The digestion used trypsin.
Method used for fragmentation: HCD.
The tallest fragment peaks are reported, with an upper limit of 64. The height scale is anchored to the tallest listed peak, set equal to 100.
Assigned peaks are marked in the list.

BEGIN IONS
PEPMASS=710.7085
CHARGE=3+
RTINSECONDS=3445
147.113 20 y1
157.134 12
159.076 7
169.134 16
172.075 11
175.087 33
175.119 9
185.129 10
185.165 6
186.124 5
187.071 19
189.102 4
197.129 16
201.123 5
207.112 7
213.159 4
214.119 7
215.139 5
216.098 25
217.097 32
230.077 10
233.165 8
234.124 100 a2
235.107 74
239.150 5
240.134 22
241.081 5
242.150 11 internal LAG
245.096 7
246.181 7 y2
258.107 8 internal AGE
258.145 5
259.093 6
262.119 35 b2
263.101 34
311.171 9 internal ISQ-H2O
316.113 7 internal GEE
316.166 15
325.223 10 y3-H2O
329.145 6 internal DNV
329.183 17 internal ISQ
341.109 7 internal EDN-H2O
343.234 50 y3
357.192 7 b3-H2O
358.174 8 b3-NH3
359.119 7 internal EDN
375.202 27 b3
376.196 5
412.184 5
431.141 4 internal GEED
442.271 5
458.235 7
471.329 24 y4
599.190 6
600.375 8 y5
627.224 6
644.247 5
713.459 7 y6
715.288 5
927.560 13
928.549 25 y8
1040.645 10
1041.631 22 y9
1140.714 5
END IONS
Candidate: NFLAGEEDNVISQIQ[Deamidated]KPVK [confident, 98%]
PTMs: deamidation on Q15 | Calculated monoisotopic mass: 2129.1004 Da | Mass error: +1.5 ppm | Intensity explained: 46% | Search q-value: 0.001 | Measured neutral mass: 2129.104 Da